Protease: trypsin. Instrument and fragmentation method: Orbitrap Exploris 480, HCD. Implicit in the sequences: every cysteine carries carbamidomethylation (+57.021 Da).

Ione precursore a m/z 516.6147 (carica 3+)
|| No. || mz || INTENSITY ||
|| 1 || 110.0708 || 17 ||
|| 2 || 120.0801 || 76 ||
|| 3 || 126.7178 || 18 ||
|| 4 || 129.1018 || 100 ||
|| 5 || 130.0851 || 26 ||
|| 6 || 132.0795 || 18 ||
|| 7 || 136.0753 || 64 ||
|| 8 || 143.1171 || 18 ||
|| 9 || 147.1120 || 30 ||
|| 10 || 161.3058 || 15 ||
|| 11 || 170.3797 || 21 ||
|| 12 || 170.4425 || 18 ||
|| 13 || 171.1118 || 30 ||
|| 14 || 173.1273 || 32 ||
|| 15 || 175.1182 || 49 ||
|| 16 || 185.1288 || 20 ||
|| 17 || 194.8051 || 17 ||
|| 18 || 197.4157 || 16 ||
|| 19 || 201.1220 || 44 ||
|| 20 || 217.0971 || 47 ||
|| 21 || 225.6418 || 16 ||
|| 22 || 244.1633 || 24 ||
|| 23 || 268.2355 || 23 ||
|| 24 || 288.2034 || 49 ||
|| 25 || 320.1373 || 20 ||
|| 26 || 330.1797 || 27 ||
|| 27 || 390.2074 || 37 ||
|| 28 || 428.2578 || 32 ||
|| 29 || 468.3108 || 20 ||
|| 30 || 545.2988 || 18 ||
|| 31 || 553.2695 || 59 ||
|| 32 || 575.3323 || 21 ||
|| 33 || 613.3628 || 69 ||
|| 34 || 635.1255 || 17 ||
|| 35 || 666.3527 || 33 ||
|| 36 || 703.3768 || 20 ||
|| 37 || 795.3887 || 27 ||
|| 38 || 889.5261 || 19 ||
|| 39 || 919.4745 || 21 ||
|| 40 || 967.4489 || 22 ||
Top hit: VAIIALGDELYQSR
Certainty: 0.99
Chemical formula: C69H114N18O22 | Calculated monoisotopic mass: 1546.8355 Da | Bond coverage: 8 of 13 | Observed mass: 1546.822 Da
Marked peaks: 136.0753 Imm-Y | 553.2695 y4 | 175.1182 y1 | 390.2074 y3 | 666.3527 y5 | 171.1118 b2 | 795.3887 y6 | 967.4489 y8 | 468.3108 b5 | 143.1171 a2